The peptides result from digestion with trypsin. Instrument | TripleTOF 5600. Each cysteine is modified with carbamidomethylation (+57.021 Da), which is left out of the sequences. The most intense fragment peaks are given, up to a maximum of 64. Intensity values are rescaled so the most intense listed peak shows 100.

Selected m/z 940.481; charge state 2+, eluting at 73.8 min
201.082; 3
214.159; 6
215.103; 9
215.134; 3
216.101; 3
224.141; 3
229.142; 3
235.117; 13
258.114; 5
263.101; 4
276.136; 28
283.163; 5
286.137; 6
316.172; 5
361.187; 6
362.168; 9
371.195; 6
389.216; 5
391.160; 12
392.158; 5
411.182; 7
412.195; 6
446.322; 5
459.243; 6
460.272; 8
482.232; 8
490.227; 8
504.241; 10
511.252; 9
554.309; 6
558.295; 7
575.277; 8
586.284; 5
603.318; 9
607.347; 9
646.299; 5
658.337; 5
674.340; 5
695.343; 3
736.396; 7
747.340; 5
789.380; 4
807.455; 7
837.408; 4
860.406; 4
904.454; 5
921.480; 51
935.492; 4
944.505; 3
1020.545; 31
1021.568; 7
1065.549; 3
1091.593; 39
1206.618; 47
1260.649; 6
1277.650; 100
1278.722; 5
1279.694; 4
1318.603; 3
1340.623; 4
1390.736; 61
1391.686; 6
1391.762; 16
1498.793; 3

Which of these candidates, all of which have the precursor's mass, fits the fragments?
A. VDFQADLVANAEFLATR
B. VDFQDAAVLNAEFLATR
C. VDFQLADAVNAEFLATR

Result: C, VDFQLADAVNAEFLATR.

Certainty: secure, 99%
Annotated peaks: y12 at 1277.650, y13 at 1390.736, y8 at 921.480, y11 at 1206.618, y10 at 1091.593, y9 at 1020.545, int(FQ) at 276.136, int(DFQ) at 391.160, b2 at 215.103, b5 at 603.318, y5 at 607.347, b3 at 362.168, b4 at 490.227, y6 at 736.396, int(LADA) at 371.195, b6 at 674.340, b5-NH3 at 586.284, int(FQL) at 389.216, y8-NH3 at 904.454, b8 at 860.406, int(DF) at 263.101, b7 at 789.380